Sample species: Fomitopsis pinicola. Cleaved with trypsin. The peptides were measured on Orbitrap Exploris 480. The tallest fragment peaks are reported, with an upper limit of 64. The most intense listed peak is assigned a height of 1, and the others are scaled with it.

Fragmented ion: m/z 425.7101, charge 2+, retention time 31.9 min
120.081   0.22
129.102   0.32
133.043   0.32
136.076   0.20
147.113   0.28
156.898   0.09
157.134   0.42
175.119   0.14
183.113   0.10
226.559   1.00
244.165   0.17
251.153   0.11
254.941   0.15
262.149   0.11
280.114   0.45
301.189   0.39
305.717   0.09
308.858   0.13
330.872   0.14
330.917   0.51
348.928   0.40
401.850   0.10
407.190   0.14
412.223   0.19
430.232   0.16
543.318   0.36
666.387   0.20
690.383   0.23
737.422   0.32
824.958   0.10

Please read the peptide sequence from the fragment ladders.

Charge 2+ and m/z 425.7101 put the neutral mass of the precursor at 849.406 Da.

Stepping through the y ions from the C-terminus, beginning from water plus a proton (19.018):
y1 147.113: +128.095 = K
y2 244.165: +97.052 = P
y3 301.189: +57.024 = G
y4 430.232: +129.043 = E
y5 543.318: +113.086 = L/I
y6 690.383: +147.065 = F
Final y -> MH+: 160.03 = C(+57.02)

Matched peptide: C(+57.02)FLEGPK. Calculated mass: 849.405 Da. Note that the steps do not separate L from I.

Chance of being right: 99%
Interpreted peaks: 120.081: Imm-F, 129.102: y1-H2O, 133.043: a1, 147.113: y1, 244.165: y2, 280.114: a2, 301.189: y3, 412.223: y4-H2O, 430.232: y4, 543.318: y5, 690.383: y6